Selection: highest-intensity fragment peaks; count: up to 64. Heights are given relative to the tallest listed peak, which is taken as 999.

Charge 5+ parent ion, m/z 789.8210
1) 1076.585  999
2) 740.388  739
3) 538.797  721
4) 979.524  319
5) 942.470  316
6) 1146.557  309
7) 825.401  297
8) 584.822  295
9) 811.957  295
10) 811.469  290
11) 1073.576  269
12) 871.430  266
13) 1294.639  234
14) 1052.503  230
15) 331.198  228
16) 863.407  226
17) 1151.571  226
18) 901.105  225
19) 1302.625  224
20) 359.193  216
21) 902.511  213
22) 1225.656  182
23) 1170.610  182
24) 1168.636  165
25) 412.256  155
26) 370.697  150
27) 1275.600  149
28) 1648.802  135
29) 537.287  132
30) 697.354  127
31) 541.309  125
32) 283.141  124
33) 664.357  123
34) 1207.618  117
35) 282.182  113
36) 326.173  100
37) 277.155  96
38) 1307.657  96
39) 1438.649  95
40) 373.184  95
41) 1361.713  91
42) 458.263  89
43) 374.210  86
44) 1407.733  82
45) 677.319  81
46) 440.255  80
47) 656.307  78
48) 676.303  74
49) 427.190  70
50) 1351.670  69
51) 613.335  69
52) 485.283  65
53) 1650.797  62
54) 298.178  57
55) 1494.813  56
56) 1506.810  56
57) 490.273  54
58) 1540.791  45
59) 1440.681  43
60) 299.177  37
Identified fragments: [(656.307, "y6"), (979.524, "y9"), (490.273, "y9++"), (1076.585, "y10"), (538.797, "y10++"), (1207.618, "y11"), (1294.639, "y12"), (1407.733, "y13"), (1506.810, "y14"), (1307.657, "y24++"), (664.357, "b5"), (1494.813, "b12"), (902.511, "b15++"), (1170.610, "b20++"), (374.210, "internal PLY"), (458.263, "internal IESK")]
Interpretation: HYLHIIESKPLYPVIYDSNGVVLSMPPIINGNHSK [high, 90%]
PTMs: none | Cleavages seen: 12 of 34 | Taxon: Mus musculus | Neutral mass: 3944.069 Da | Stretches of unproven order: H1-I5, I6-L11, P13-I15, Y16-G20, P27-I29, N30-K35

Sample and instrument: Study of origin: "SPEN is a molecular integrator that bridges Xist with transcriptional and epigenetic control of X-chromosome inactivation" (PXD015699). The sample analysed here came from Mus musculus. Recorded for this sample: material: nuclear extract; extract: GFP-trap immunoprecipitate. Protein cleavage by trypsin. Peptides were fragmented with HCD and the spectra were recorded on Q Exactive HF-X.